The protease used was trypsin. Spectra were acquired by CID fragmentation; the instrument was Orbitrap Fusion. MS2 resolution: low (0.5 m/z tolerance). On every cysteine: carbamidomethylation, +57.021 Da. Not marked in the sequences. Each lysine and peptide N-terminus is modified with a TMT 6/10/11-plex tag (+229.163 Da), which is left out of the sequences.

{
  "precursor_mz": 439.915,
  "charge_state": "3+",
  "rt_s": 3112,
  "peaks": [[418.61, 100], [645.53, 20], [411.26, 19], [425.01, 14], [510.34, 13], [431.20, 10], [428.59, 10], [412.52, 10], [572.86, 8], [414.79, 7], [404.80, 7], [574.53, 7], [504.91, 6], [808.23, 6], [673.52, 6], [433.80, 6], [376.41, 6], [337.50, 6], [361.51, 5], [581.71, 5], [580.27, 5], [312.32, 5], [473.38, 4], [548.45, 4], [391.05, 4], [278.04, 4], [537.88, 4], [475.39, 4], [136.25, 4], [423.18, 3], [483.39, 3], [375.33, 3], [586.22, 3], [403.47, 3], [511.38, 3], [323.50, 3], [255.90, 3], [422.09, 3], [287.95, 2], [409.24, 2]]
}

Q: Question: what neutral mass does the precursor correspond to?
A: That works out to 1316.723 Da: (m/z − 1.00728) × 3.

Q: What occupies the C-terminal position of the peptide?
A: Arginine (R).

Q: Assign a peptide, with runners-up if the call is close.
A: ALCAYVVHR, 99%

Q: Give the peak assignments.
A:
y2+ +HR	312.32
y3+ +V	411.26
y4+ +V	510.34
y4++	255.90
y5+ +Y	673.52
y5++	337.50
b3+ +ALC	574.53
b4+ +A	645.53
b4++	323.50
b5++ +Y	404.80
Imm-Y	136.25
y4+ isotope	511.38

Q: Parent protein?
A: EMILIN-3 (EMILIN3, Q9NT22), residues 57 to 65.

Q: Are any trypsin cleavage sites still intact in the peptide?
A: It has none.

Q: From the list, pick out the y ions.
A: y2, y3, y4 and y5.

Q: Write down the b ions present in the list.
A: b3, b4 and b5.